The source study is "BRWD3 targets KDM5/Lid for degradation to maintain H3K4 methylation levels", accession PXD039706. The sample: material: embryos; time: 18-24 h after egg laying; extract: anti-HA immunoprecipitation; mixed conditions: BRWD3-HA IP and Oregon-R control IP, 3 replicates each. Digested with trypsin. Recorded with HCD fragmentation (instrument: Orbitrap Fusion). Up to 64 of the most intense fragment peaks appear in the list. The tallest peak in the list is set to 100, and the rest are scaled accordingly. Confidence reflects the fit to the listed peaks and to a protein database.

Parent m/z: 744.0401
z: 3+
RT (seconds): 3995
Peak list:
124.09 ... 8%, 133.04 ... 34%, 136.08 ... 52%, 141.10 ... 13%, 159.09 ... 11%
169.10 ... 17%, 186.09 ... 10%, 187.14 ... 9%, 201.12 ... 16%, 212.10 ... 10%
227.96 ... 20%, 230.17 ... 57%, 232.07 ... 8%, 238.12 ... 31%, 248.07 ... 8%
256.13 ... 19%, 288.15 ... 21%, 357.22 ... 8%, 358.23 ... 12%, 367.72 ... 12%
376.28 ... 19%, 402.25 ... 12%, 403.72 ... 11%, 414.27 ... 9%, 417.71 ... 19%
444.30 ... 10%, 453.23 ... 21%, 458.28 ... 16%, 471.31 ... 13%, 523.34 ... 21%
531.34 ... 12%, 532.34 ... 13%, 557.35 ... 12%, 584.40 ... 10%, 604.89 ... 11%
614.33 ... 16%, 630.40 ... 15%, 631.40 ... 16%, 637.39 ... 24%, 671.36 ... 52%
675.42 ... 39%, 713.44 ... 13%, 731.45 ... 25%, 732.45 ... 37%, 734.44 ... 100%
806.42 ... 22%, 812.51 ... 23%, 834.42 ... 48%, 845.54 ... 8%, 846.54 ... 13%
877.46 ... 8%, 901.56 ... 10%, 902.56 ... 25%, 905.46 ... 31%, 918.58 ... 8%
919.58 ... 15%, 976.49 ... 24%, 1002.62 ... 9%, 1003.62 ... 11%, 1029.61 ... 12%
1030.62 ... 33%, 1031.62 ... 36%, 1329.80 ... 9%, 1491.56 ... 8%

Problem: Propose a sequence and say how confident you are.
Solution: (tmt)-ATPDGYAAC(cam)SC(cam)LPNFK(tmt) (secure, 99%)

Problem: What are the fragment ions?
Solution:
734.44  y4
230.17  intact tag
136.08  imm. Y
671.36  b5
834.42  b6
133.04  imm. C(cam)
905.46  b7
637.39  y3
976.49  b8
806.42  a6
523.34  y2
376.28  y1
614.33  b4
471.31  a3
402.25  b2
367.72  y4^2
877.46  a7

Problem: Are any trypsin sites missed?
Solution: There are none.

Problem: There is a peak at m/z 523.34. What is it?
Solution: Identity of m/z 523.34: y2 - the last 2 residues (FK), charge 1+.

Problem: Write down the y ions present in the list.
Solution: y1, y2, y3 and y4.

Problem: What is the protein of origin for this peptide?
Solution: Dumpy, isoform Q (dpy, M9PB30), residues 9388 to 9403.